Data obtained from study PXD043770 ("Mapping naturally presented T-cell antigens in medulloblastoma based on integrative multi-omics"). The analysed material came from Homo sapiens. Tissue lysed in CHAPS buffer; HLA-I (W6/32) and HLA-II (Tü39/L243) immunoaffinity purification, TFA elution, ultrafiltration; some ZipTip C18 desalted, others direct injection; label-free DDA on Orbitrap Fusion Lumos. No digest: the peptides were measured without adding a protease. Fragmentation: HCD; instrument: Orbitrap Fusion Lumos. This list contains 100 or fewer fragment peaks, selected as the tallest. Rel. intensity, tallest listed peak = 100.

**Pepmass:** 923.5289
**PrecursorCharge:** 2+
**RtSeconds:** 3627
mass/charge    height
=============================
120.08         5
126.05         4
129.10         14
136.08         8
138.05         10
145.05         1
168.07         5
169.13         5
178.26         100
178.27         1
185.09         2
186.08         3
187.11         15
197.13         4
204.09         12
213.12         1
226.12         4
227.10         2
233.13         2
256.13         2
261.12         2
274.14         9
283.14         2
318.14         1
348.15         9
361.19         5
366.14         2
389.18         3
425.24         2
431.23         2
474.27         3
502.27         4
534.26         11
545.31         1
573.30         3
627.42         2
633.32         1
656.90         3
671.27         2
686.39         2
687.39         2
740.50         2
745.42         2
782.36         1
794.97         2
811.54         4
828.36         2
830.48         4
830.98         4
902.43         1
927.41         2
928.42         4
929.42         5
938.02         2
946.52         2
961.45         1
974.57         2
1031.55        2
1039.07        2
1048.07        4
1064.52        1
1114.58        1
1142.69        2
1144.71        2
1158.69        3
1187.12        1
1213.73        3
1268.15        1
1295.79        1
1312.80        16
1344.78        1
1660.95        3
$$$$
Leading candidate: APGYLAITKKVAVPYSPA [0.99]
Molecular formula: C88H140N20O23
Bond coverage: 10 of 17
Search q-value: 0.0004
Protein: Carboxypeptidase E (CPE, P16870)
Neutral mass: 1845.043 Da
Marked peaks:
Y immonium	136.08
y2	187.11
b3	226.12
y3-18	256.13
y3	274.14
internal-PGY	318.14
internal-PYS	348.15
a4	361.19
b4	389.18
internal-PGYL	431.23
a5	474.27
b5	502.27
y5	534.26
a6	545.31
b6	573.30
y6	633.32
b13(2+)	656.90
b7	686.39
b16(2+)	830.48
b16(2+) isotope	830.98
b11	1142.69
b12	1213.73
b13	1312.80
y13	1344.78